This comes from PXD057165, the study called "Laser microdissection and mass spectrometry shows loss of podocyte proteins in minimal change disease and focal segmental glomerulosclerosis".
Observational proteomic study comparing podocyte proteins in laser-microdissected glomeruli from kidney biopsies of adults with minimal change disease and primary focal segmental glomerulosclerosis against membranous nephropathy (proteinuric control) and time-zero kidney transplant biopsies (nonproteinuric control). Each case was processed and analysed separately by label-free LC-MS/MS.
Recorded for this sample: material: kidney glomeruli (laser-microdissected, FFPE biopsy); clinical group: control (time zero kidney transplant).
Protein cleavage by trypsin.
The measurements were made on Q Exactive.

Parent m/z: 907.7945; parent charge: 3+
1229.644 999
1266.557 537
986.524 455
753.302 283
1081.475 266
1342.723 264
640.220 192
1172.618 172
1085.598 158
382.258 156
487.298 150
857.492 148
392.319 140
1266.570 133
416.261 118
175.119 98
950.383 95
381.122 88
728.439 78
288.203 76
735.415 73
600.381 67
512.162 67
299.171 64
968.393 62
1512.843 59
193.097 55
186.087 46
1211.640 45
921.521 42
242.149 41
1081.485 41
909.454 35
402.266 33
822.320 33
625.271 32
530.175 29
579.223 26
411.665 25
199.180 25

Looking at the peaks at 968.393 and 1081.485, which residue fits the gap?
A residue mass of 113.084, that of leucine or isoleucine (L/I), matches the observed gap of 113.092.

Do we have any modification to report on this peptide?
Yes, the peptide has carbamidomethylation on the N-terminus and carbamidomethylation on C2.

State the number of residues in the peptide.
It contains 23 residues.

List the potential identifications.
(cam)-YC(cam)MQLSQIQGLIGSVEEQLAQLR
Reliability: 90%

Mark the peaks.
175.12  y1
186.09  int. QG
193.10  a1
242.15  int. QL
288.20  y2
299.17  int. IQG
381.12  b2
416.26  y3
487.30  y4
512.16  b3
600.38  y5
640.22  b4
728.44  y6
753.30  b5
822.32  b6-H2O
950.38  b7-H2O
968.39  b7
986.52  y8
1081.49  b8
1085.60  y9
1172.62  y10
1211.64  y11-H2O
1229.64  y11
1266.56  b10
1342.72  y12
1512.84  y14

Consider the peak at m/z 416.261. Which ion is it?
The peak at m/z 416.261 is the ion y3, which here means the last 3 residues (QLR), charge 1+.